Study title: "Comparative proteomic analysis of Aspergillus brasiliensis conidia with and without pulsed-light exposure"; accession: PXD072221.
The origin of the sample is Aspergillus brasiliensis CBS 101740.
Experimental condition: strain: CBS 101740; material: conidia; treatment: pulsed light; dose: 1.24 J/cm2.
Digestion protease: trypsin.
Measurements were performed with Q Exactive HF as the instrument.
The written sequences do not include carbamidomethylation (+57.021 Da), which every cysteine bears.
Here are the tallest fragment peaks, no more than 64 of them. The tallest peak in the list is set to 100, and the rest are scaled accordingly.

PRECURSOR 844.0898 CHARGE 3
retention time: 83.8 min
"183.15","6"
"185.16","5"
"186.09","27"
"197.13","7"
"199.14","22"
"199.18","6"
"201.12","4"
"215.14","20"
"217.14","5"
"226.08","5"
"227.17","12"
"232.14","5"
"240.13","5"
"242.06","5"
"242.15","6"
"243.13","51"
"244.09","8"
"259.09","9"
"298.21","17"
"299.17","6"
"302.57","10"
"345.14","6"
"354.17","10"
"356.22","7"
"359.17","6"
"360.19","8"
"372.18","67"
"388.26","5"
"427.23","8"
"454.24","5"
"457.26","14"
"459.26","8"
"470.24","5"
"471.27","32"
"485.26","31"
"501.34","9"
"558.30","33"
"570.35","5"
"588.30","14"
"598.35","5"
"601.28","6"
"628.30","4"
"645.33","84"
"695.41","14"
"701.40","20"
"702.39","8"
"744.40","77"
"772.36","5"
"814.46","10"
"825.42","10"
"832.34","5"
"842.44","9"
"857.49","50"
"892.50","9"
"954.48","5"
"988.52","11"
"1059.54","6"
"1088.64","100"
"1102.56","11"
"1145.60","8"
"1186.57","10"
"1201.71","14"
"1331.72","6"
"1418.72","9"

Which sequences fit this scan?
GQLGASNTITQDLENMLVSSPAAGR
How sure: 99%

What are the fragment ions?
- b2, 186.09
- y2, 232.14
- internal PAA, 240.13
- internal LGA, 242.15
- b3, 299.17
- internal TQD, 345.14
- internal NML, 359.17
- b5, 427.23
- y5-NH3, 454.24
- y5, 471.27
- y6, 558.30
- b7, 628.30
- y7, 645.33
- y8, 744.40
- b9, 842.44
- y9, 857.49
- y10, 988.52
- y11, 1102.56
- b12, 1186.57